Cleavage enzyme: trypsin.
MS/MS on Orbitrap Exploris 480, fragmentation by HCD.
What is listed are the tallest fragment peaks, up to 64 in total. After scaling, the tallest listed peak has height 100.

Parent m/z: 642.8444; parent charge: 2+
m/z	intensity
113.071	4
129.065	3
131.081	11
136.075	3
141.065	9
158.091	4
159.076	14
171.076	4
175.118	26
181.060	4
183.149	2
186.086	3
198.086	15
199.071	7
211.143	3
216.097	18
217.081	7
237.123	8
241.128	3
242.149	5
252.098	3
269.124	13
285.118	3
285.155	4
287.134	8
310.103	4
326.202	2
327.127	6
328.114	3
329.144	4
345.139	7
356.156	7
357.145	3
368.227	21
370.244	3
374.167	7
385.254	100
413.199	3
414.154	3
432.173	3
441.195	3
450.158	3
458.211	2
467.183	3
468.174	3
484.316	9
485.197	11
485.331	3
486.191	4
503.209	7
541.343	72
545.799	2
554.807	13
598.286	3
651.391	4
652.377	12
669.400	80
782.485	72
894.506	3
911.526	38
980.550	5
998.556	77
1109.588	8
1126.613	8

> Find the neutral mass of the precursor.
1283.674 Da. Working: subtract the proton mass 1.00728 from the m/z, then multiply by 2.

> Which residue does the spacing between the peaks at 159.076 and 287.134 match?
The gap amounts to 128.058; the matching residue is glutamine (Q) at residue mass 128.059.

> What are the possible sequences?
ASQSEIQGVPLR
Confidence: 99%

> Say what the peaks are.
385.25 -> y3+; 669.40 -> y6+; 998.56 -> y9+; 541.34 -> y5+; 782.49 -> y7+; 911.53 -> y8+; 175.12 -> y1+; 368.23 -> y3-NH3+; 216.10 -> SQ internal; 198.09 -> SQ-H2O internal; 159.08 -> b2+; 269.12 -> b3-H2O+; 554.81 -> y10-H2O++; 652.38 -> y6-NH3+; 485.20 -> b5-H2O+; 131.08 -> a2+; 484.32 -> y4+; 141.07 -> b2-H2O+; 1126.61 -> y10+; 287.13 -> b3+; 1109.59 -> y10-NH3+; 356.16 -> b4-H2O+; 503.21 -> b5+; 217.08 -> SE internal; 199.07 -> SE-H2O internal; 374.17 -> b4+; 345.14 -> QSE internal; 327.13 -> QSE-H2O internal; 980.55 -> y9-H2O+; 242.15 -> IQ internal; 158.09 -> y1-NH3+; 285.16 -> QGV internal; 894.51 -> y8-NH3+; 432.17 -> SQSE internal; 598.29 -> b6-H2O+; 186.09 -> QG internal; 211.14 -> PL internal; 183.15 -> PL-CO internal